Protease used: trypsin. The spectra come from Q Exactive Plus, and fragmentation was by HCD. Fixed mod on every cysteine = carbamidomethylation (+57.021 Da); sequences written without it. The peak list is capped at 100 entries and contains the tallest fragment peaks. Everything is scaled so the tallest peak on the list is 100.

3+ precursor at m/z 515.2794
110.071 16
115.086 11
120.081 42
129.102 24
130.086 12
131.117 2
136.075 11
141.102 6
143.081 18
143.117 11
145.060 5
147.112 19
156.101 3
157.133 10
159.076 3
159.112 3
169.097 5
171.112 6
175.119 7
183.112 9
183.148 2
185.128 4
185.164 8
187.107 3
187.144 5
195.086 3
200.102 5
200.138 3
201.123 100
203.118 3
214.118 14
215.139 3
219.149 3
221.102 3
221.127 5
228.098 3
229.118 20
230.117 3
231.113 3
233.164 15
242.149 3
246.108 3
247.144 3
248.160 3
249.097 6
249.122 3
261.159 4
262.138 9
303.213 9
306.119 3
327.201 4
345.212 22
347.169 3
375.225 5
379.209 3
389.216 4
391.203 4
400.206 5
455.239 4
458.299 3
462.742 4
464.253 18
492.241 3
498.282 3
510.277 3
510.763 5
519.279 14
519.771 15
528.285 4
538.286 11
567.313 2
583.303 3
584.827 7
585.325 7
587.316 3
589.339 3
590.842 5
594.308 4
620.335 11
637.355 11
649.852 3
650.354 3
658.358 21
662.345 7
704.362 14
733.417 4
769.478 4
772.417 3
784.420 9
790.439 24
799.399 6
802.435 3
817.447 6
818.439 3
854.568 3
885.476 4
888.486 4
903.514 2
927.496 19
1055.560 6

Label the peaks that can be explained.
110.07 H immonium | 120.08 F immonium | 129.10 y1-H2O+ | 130.09 y1-NH3+ | 143.12 int GL-CO | 147.11 y1+ | 171.11 int GL | 187.14 int LT-CO | 195.09 int HG | 201.12 a2+ | 215.14 int LT | 229.12 b2+ | 233.16 int LF-CO | 242.15 int IQ | 261.16 int LF | 303.21 y2+ | 379.21 int IQH | 389.22 int FIQ | 464.25 y8++ | 519.77 y9-NH3++ | 528.29 y9++ | 584.83 y10++ | 585.33 y10++ isotope | 620.34 y5+ | 658.36 y11++ | 733.42 y6+ | 772.42 precursor++ | 790.44 y7+ | 927.50 y8+ | 1055.56 y9+

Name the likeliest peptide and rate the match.
DLFIQHGLTTN[Deamidated]RK
Confidence in the match: near certain, 98%